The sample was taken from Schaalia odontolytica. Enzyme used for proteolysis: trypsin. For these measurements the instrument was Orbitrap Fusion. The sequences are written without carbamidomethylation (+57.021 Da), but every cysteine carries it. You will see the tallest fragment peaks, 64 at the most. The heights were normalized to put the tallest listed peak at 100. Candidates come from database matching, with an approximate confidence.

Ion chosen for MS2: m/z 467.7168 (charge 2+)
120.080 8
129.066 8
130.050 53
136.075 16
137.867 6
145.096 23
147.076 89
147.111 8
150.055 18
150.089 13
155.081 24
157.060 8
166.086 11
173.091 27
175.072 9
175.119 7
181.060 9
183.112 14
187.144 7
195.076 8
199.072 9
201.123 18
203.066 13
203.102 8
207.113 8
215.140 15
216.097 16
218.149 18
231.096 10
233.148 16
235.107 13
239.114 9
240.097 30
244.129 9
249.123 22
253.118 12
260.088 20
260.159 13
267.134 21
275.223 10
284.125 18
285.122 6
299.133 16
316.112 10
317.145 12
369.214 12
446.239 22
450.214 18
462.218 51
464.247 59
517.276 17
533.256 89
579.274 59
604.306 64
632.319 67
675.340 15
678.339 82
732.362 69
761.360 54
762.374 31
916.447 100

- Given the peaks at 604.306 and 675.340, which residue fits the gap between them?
  Delta = 71.034; match: alanine (A) (residue mass 71.037).

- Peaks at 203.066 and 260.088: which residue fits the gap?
  Gap 57.022: glycine (G), residue mass 57.021.

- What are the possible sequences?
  {"SDGASAEAAR": "99%"}

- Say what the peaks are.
  y1: 175.119
y4: 446.239
y5: 517.276
y6: 604.306
y7: 675.340
y8: 732.362
b2: 203.066
b3: 260.088
a2: 175.072